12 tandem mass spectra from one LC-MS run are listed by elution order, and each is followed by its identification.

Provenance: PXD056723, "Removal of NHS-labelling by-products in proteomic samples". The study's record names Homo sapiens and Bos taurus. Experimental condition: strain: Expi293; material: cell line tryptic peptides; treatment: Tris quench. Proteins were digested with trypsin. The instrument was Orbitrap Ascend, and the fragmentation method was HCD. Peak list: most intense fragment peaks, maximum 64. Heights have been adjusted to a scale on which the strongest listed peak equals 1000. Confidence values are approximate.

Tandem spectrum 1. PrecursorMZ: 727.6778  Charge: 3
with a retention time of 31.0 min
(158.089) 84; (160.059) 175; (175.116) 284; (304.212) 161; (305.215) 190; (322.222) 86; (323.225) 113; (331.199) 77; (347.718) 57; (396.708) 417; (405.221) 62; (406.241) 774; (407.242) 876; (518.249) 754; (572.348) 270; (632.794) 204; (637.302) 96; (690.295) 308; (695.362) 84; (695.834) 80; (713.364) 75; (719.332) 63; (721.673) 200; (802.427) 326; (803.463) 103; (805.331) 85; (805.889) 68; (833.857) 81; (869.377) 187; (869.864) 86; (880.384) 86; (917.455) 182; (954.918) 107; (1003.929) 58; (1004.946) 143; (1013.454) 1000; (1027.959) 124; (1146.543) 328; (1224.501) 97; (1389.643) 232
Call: [TMTpro]-SREDAGDNDDTEGAIGVR (fairly confident, 90%)
Elemental formula: C80[13C]7H142N26[15N]2O37
Monoisotopic mass: 2180.0266 Da
Mass error: -6.9 ppm
Taxon: Homo sapiens
Residues whose order the peaks leave open: S1-D4, A5-D7, N8-D9, T11-E12, I15-V17
What each peak is:
175.116 y1
572.348 y6
802.427 y8
917.455 y9
1146.543 y11
1389.643 y14
396.708 b4 2+
518.249 b7 2+
632.794 b9 2+
690.295 b10 2+
805.331 b12 2+
833.857 b13 2+
869.377 b14 2+
158.089 y1-NH3
721.673 p-H2O 3+
305.215 intact tag

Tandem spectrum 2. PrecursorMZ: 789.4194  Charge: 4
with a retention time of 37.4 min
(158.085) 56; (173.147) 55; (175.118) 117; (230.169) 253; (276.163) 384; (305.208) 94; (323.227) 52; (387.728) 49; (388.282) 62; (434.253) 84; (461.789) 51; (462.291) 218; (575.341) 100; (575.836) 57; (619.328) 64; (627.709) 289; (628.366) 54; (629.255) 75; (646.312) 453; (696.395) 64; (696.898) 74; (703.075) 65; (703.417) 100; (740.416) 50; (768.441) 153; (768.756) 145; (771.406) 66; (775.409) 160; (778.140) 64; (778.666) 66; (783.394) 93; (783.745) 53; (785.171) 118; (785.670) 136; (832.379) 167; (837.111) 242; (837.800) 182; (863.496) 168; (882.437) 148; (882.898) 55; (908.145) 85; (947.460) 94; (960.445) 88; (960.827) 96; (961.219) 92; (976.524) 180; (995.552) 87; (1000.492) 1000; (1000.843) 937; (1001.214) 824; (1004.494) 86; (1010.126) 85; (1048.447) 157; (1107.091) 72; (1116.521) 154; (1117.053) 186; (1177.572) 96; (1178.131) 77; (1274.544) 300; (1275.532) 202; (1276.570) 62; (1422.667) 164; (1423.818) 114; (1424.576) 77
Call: [TMTpro]-EGK[TMTpro]PEIEGK[TMTpro]PESEGEPGSETR (confident, 99%)
Elemental formula: C116[13C]21H223N29[15N]6O48
Monoisotopic mass: 3153.6611 Da
Mass error: -4.0 ppm
Taxon: Homo sapiens
Residues whose order the peaks leave open: G2-K3, P4-E5, I6-E7, G8-K9, P10-E11, S12-E13, G14-E15, P16-E19
What each peak is:
175.118 y1
276.163 y2
646.312 y6
832.379 y8
1048.447 y10
1274.544 y12
882.437 y14 2+
434.253 b1
462.291 b3 2+
575.341 b5 2+
696.395 b7 2+
627.709 b9 3+
703.075 b11 3+
837.111 b15 3+
629.255 y12-NH3 2+
785.171 p-NH3 4+
696.898 b7 2+ iso1

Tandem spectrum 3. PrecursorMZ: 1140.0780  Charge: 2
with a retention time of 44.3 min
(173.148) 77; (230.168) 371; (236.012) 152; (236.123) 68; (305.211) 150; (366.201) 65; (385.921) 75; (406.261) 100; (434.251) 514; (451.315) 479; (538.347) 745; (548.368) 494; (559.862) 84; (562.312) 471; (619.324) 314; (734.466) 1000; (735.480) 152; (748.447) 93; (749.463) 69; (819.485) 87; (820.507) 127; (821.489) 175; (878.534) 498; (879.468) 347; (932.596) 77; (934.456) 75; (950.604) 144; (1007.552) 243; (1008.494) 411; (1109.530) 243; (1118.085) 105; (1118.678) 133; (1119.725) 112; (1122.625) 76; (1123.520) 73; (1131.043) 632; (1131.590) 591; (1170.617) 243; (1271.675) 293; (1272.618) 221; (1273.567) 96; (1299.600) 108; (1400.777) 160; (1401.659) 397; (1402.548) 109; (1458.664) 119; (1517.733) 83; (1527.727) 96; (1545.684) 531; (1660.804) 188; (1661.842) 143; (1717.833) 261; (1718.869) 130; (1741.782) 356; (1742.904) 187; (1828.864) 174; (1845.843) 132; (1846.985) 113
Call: [TMTpro]-EQGPYETYEGSPVSK[TMTpro] (confident, 99%)
Elemental formula: C89[13C]14H157N19[15N]4O34
Monoisotopic mass: 2278.1614 Da
Mass error: -8.8 ppm
Taxon: Homo sapiens
Residues whose order the peaks leave open: P4-Y5, P12-V13
What each peak is:
451.315 y1
538.347 y2
734.466 y4
821.489 y5
878.534 y6
1007.552 y7
1170.617 y8
1271.675 y9
1660.804 y12
1717.833 y13
434.251 b1
562.312 b2
619.324 b3
879.468 b5
1008.494 b6
1109.530 b7
1272.618 b8
1401.659 b9
1458.664 b10
1545.684 b11
1741.782 b13
1828.864 b14
406.261 a1
1131.590 p-NH3 2+
305.211 intact tag

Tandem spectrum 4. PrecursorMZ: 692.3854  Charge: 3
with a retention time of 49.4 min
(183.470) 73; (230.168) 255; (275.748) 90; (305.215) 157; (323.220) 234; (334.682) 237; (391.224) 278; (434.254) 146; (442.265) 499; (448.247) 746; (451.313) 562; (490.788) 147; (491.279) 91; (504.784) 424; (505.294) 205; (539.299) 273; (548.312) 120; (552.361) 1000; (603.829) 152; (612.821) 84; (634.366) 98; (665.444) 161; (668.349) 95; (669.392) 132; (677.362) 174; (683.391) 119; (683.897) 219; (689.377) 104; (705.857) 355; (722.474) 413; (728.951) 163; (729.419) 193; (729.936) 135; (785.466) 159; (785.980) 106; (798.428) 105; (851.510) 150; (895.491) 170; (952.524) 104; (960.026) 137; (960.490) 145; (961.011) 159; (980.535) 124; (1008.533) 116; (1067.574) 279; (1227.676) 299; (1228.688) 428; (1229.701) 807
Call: [TMTpro]-HPELNISEEGITK[TMTpro] (confident, 99%)
Elemental formula: C79[13C]14H153N19[15N]4O29
Monoisotopic mass: 2074.1556 Da
Mass error: -10.2 ppm
Residues whose order the peaks leave open: P2-E3
What each peak is:
451.313 y1
552.361 y2
665.444 y3
722.474 y4
851.510 y5
980.535 y6
490.788 y6 2+
1067.574 y7
442.265 b1
334.682 b3 2+
391.224 b4 2+
895.491 b5
448.247 b5 2+
504.784 b6 2+
548.312 b7 2+
612.821 b8 2+
677.362 b9 2+
705.857 b10 2+
539.299 b7-H2O 2+
603.829 b8-H2O 2+
668.349 b9-H2O 2+

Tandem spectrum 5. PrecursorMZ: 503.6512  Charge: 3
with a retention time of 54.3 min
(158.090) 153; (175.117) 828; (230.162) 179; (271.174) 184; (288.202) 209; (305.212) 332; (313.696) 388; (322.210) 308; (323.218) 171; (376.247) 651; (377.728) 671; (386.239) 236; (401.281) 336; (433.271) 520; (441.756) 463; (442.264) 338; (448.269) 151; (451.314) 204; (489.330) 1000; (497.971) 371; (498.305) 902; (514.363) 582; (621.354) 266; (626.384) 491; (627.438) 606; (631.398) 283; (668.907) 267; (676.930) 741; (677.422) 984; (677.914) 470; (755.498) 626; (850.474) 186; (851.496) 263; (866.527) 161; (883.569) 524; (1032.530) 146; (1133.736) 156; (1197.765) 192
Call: [TMTpro]-AIHQQILLLR (confident, 99%)
Elemental formula: C63[13C]7H122N18[15N]2O16
Monoisotopic mass: 1507.9523 Da
Mass error: -13.6 ppm
Residues whose order the peaks leave open: none
What each peak is:
175.117 y1
288.202 y2
401.281 y3
514.363 y4
627.438 y5
755.498 y6
883.569 y7
1133.736 y9
376.247 b1
489.330 b2
626.384 b3
313.696 b3 2+
377.728 b4 2+
441.756 b5 2+
498.305 b6 2+
158.090 y1-NH3
271.174 y2-NH3
866.527 y7-NH3
497.971 p-NH3 3+
305.212 intact tag

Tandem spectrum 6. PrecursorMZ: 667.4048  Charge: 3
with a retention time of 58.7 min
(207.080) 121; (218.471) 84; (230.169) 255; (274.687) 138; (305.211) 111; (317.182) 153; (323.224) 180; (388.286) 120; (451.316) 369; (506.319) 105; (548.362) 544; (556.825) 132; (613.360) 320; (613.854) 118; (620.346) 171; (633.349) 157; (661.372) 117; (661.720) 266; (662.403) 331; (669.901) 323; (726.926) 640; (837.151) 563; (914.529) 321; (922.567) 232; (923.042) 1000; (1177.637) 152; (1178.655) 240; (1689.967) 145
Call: [TMTpro]-GRDPALPTLLNPK[TMTpro] (confident, 99%)
Elemental formula: C78[13C]14H156N20[15N]4O24
Monoisotopic mass: 1999.2075 Da
Mass error: -7.5 ppm
Residues whose order the peaks leave open: G1-D3, P4-L6, P7-T8
What each peak is:
451.316 y1
548.362 y2
274.687 y2 2+
662.403 y3
633.349 b3
317.182 b3 2+
914.529 b6
556.825 b8 2+
613.360 b9 2+
669.901 b10 2+
726.926 b11 2+
661.720 p-NH3 3+
305.211 intact tag

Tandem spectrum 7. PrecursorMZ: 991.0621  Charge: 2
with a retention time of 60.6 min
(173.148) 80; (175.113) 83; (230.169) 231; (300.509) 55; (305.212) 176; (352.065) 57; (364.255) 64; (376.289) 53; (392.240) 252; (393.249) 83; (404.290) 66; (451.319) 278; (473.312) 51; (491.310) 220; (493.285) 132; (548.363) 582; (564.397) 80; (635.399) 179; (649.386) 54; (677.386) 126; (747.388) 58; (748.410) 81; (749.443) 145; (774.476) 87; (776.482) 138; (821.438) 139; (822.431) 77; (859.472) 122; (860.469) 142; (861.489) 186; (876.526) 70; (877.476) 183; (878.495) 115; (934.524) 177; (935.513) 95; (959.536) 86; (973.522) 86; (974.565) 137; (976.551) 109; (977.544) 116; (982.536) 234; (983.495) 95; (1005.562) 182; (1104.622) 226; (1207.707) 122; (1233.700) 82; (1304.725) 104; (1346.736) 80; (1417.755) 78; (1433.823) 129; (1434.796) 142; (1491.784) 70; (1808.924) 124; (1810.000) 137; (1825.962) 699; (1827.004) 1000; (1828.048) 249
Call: [TMTpro]-SVWGSLAVQNSPK[TMTpro] (confident, 99%)
Elemental formula: C77[13C]14H147N19[15N]4O25
Monoisotopic mass: 1980.1290 Da
Mass error: -9.7 ppm
Residues whose order the peaks leave open: G4-S5
What each peak is:
451.319 y1
548.363 y2
635.399 y3
749.443 y4
976.551 y6
1304.725 y10
392.240 b1
491.310 b2
677.386 b3
821.438 b5
934.524 b6
1005.562 b7
1104.622 b8
1346.736 b10
859.472 y5-H2O
860.469 y5-NH3
959.536 y6-NH3
364.255 a1
649.386 a3
982.536 p-NH3 2+
305.212 intact tag

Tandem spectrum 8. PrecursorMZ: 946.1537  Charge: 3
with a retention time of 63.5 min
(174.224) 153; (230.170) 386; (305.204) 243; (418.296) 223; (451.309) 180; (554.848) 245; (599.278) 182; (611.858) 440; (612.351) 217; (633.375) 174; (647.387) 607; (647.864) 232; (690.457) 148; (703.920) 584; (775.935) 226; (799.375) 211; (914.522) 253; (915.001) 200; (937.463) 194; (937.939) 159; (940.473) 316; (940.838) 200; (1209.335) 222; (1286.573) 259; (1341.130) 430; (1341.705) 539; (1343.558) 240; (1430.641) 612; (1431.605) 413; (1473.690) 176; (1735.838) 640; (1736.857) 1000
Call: [TMTpro]-K[TMTpro]EELNAISGPNEFAEFYNR (fairly confident, 90%)
Elemental formula: C115[13C]14H196N28[15N]4O39
Monoisotopic mass: 2835.4689 Da
Mass error: -10.4 ppm
Residues whose order the peaks leave open: K1-L4, S8-G9, P10-F13, A14-R19
What each peak is:
799.375 y6
1286.573 y10
1430.641 y12
554.848 b4 2+
611.858 b5 2+
647.387 b6 2+
703.920 b7 2+
940.473 p-NH3 3+

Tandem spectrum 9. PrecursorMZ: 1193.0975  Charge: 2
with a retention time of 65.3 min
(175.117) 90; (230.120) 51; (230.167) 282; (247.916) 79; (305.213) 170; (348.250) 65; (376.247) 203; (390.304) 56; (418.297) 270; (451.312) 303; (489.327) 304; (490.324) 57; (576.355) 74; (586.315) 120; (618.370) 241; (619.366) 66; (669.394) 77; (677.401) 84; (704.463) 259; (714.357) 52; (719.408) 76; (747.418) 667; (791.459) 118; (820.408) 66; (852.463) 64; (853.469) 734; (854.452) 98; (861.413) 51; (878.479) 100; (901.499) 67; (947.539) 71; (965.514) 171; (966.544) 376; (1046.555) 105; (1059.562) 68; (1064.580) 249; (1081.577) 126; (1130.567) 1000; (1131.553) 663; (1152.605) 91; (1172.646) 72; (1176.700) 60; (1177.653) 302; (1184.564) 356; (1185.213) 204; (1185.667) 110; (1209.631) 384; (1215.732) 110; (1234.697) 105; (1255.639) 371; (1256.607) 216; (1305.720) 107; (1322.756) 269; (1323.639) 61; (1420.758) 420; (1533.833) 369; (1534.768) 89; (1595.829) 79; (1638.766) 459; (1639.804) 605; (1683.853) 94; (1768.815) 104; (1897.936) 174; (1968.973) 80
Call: [TMTpro]-ALEEPGPAADPTAFQGPWAR (fairly confident, 90%)
Elemental formula: C102[13C]7H162N26[15N]2O32
Monoisotopic mass: 2384.2085 Da
Mass error: -11.8 ppm
Taxon: Homo sapiens
Residues whose order the peaks leave open: P5-G6, P7-D10, P11-A13, G16-A19
What each peak is:
175.117 y1
586.315 y5
714.357 y6
861.413 y7
1130.567 y10
1638.766 y16
376.247 b1
489.327 b2
618.370 b3
747.418 b4
901.499 b6
1255.639 b10
348.250 a1
1184.564 p-NH3 2+
305.213 intact tag
Further peaks fit a co-eluting peptide: [TMTpro]-LASTNSSVLGADLPSSMK[TMTpro], 2+, precursor 1193.66. Ions: y1 451.312, y5 853.469, b6 878.479, b7 965.514, b8 1064.580, y7 1081.577, y9 1209.631, b11 1305.720, b13 1533.833

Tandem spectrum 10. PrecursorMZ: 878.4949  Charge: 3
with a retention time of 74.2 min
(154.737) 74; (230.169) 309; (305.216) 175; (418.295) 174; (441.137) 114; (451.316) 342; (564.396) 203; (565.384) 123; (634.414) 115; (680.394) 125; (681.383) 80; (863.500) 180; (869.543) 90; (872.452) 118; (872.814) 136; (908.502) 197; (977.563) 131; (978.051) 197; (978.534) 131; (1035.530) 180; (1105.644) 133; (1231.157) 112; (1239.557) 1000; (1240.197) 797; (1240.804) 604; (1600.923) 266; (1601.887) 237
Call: [TMTpro]-IFDIDEAEEGVK[TMTpro]DLK[TMTpro] (confident, 99%)
Elemental formula: C100[13C]21H196N20[15N]6O37
Monoisotopic mass: 2632.4781 Da
Mass error: -5.8 ppm
Taxon: Homo sapiens
Residues whose order the peaks leave open: F2-D3, I4-D5, E6-E9, G10-K12
What each peak is:
451.316 y1
564.396 y2
634.414 y6 2+
863.500 y10 2+
977.563 y12 2+
418.295 b1
680.394 b3
908.502 b5
978.051 b12 2+
1035.530 b13 2+
872.814 p-NH3 3+
305.216 intact tag

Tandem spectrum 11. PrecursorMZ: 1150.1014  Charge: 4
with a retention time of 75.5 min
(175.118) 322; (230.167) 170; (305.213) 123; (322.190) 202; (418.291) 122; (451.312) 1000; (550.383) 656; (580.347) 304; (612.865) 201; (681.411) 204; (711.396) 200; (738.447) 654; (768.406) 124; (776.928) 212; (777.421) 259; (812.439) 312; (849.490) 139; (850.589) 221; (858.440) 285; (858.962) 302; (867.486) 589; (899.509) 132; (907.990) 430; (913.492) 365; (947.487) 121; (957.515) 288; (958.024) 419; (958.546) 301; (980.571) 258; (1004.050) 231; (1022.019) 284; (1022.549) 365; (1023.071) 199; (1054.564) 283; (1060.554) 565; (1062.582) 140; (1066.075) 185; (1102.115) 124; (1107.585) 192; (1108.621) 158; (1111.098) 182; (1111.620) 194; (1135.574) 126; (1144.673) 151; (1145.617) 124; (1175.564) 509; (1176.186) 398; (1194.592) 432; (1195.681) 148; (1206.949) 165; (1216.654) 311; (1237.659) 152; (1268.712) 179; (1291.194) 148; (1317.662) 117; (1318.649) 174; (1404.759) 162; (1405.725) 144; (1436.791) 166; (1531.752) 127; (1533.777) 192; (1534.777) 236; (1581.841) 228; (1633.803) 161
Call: [TMTpro]-VHIEFTEGEDK[TMTpro]ITLEGPTEDVNVAQEQIEGMVK[TMTpro] (fairly confident, 90%)
Elemental formula: C183[13C]21H329N43[15N]6O67S
Monoisotopic mass: 4596.4091 Da
Mass error: -7.1 ppm
Taxon: Homo sapiens
Residues whose order the peaks leave open: V1-K11, E15-N22, A24-Q25
What each peak is:
451.312 y1
550.383 y2
681.411 y3
738.447 y4
867.486 y5
980.571 y6
1108.621 y7
1237.659 y8
1436.791 y10
768.406 y11 2+
947.487 b11 2+
1004.050 b12 2+
1054.564 b13 2+
1111.098 b14 2+
1531.752 b22 2+
849.490 y5-H2O
1102.115 b14-H2O 2+
1145.617 p-H2O 4+
305.213 intact tag

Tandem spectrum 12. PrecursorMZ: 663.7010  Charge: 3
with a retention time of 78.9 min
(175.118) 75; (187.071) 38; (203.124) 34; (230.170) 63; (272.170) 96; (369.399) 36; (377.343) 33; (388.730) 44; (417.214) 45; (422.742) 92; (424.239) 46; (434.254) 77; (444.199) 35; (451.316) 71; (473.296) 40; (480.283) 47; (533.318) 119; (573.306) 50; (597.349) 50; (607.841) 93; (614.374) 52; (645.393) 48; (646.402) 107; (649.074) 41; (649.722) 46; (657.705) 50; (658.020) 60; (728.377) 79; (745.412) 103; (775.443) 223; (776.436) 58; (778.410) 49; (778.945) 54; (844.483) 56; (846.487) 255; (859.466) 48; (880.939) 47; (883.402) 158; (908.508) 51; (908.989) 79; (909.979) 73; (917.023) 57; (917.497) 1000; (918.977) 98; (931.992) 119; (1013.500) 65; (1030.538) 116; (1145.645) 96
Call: [TMTpro]-EVLEALGEVMVSRPR (confident, 99%)
Elemental formula: C80[13C]7H150N22[15N]2O26S
Monoisotopic mass: 1988.1049 Da
Mass error: -11.9 ppm
Residues whose order the peaks leave open: G7-E8, V11-R13
What each peak is:
175.118 y1
272.170 y2
614.374 y5
745.412 y6
844.483 y7
422.742 y7 2+
1030.538 y9
607.841 y11 2+
434.254 b1
533.318 b2
646.402 b3
775.443 b4
846.487 b5
1145.645 b8
859.466 b13 2+
597.349 y5-NH3
728.377 y6-NH3
1013.500 y9-NH3
657.705 p-H2O 3+
658.020 p-NH3 3+
187.071 internal GE
417.214 internal VMVS